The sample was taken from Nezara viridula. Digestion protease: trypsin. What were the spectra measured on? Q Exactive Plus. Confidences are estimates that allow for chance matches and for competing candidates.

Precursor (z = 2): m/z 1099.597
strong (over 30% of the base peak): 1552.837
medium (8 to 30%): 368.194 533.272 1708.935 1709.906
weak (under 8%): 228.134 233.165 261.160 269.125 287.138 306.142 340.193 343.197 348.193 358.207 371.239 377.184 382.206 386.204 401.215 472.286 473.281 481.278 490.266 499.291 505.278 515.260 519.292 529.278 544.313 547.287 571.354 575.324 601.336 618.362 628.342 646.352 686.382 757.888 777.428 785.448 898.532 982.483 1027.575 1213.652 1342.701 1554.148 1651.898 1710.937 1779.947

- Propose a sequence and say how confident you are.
  IFSAAGVPIEWEIVDVTPVR [confident, 99%]

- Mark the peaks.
  1552.837 y13+
1708.935 y15+
628.342 b7-H2O+
571.354 y5+
646.352 b7+
1213.652 y10+
1342.701 y11+
618.362 a7+
472.286 y4+
1651.898 y14+
686.382 y6+
371.239 y3+
233.165 a2+
261.160 b2+
529.278 b6-H2O+
898.532 y8+
1779.947 y16+
547.287 b6+
785.448 y7+
1027.575 y9+
377.184 internal FSAA
519.292 a6+
348.193 b3+
401.215 b4-H2O+
228.134 internal AGV
490.266 b5+
306.142 internal FSA

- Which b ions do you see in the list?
  b2, b3, b5, b6 and b7.

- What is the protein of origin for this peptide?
  Isocitrate dehydrogenase [NAD] subunit, mitochondrial (NEZAVI_LOCUS12285, A0A9P0HKR1), residues 45 to 64.

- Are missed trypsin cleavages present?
  Missed cleavages: none.